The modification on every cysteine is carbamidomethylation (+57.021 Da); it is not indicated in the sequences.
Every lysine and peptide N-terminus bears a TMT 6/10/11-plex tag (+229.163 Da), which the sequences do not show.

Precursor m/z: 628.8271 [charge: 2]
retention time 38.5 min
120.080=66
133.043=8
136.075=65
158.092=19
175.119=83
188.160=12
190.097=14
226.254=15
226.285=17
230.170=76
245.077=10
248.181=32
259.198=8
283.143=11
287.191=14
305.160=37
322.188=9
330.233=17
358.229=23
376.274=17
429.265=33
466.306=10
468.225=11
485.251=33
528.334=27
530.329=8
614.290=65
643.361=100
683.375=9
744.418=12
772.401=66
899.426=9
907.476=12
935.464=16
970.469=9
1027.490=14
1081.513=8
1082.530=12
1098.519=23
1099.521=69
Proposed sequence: GAAVDEYFR
Probability: 99%
PTMs: only the fixed ones | Chemical formula: C54[13C]4H86N13[15N]O17 | Calculated monoisotopic mass: 1255.6400 Da | Explained intensity: 75% | Bond coverage: 8 of 8 | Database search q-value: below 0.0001 | Measured neutral mass: 1255.640 Da
Assignments: 120.080 [imm F]; 136.075 [imm Y]; 158.092 [y1-NH3]; 175.119 [y1]; 230.170 [intact tag]; 245.077 [DE internal]; 259.198 [a1]; 287.191 [b1]; 305.160 [y2-NH3]; 322.188 [y2]; 330.233 [a2]; 358.229 [b2]; 429.265 [b3]; 468.225 [y3-NH3]; 485.251 [y3]; 528.334 [b4]; 614.290 [y4]; 643.361 [b5]; 772.401 [b6]; 899.426 [y7]; 907.476 [a7]; 935.464 [b7]; 970.469 [y8]; 1082.530 [b8]

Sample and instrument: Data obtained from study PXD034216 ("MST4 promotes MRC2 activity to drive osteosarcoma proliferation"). Taxon: Homo sapiens. Conditions of this sample: strain: SaOS-2; material: osteosarcoma cells; tmt mix: MST4 overexpression and empty vector control, three replicates each. The proteins were cleaved with trypsin. Setup: Orbitrap Fusion, HCD.